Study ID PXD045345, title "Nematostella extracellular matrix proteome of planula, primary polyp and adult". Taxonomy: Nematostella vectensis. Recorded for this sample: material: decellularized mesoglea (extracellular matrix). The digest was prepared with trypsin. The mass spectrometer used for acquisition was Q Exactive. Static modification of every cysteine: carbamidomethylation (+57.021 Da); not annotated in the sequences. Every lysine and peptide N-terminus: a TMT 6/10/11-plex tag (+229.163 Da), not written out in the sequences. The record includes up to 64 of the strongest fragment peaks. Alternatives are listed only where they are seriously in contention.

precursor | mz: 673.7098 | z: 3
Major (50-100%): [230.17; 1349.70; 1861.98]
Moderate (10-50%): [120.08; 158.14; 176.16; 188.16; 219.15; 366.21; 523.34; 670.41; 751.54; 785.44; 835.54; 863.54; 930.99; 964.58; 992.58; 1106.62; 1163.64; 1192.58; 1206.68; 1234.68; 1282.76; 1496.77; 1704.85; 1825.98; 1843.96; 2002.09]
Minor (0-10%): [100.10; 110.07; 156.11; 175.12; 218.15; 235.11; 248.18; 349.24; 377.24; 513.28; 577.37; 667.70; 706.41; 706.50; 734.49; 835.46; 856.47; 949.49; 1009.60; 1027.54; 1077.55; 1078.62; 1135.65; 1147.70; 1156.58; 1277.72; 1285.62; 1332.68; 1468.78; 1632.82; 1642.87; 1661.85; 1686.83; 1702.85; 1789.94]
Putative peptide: FKEENGADFFK (very high, 99%)
Monoisotopic mass: 2018.1082 Da; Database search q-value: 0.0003; Stretches of unproven order: F10-K11
Peaks accounted for: 120.08 immonium F, 230.17 whole tag, 349.24 a1, 377.24 b1, 523.34 y2, 667.70 precursor-H2O(3+), 670.41 y3, 706.50 a2, 734.49 b2, 785.44 y4, 835.54 a3, 856.47 y5, 863.54 b3, 964.58 a4, 992.58 b4, 1027.54 y7, 1078.62 a5, 1106.62 b5, 1135.65 a6, 1156.58 y8, 1163.64 b6, 1206.68 a7, 1234.68 b7, 1285.62 y9, 1332.68 b8-NH3, 1349.70 b8, 1468.78 a9, 1496.77 b9, 1642.87 y10